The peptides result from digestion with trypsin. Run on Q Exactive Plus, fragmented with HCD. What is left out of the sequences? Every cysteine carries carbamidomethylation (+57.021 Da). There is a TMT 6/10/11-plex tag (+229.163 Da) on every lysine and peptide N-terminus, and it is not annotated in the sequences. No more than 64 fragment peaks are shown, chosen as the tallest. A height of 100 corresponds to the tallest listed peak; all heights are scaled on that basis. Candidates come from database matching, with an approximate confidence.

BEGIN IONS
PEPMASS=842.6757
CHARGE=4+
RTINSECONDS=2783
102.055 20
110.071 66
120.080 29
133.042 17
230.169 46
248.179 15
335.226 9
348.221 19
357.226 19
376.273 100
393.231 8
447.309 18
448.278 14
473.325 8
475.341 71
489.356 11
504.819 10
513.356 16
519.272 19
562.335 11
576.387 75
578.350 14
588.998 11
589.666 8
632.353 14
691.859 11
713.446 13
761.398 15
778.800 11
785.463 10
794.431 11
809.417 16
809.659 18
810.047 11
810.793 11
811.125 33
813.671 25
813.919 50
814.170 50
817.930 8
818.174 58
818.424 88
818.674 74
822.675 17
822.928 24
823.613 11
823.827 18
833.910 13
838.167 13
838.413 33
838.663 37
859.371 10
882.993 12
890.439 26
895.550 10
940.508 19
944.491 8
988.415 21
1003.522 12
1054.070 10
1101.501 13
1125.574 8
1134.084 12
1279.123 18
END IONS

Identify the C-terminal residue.
K, lysine.

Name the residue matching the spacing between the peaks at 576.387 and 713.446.
That is a gap of 137.059, so it matches histidine (H) (residue mass 137.059).

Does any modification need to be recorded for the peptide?
Yep: phosphorylation on S3.

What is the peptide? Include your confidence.
YGS[Phospho]LEELCNLDLLRPQENSNHTVK
P(correct): 99%

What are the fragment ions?
y1+ 376.273, p-H3PO4++++ isotope 818.424, y3+ 576.387, p-H3PO4++++ 2nd isotope 818.674, y2+ 475.341, H immonium 110.071, p-H3PO4++++ 818.174, cleaved tag 230.169, p-NH3++++ isotope 838.663, p-NH3++++ 838.413, b6-H3PO4+ 890.439, b6+ 988.415, E immonium 102.055, y4++ 357.226, y14++ 940.508, y4-H2O++ 348.221, b3-H3PO4+ 519.272, b20-H3PO4++ 1279.123, C(cam) immonium 133.042, b5-H3PO4+ 761.398, b4-H3PO4+ 632.353, y4+ 713.446, p-H2O++++ 838.167, b7+ 1101.501, y17++ 1134.084, y13++ 882.993, b7-H3PO4+ 1003.522, y13+++ 588.998, y10++ 691.859, b5+ 859.371, y16++ 1054.070, b14-H3PO4++ 944.491, b1+ 393.231, y17-NH3++ 1125.574

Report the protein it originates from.
KN motif and ankyrin repeat domain-containing protein 1a isoform X1 (kank1a, A0AC58JL01), residues 870 to 893; it is shared, with other genes numbering 1.

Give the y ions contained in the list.
y1, y2, y3, y4, y10, y13, y14, y16 and y17.

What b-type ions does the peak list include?
b1, b5, b6 and b7.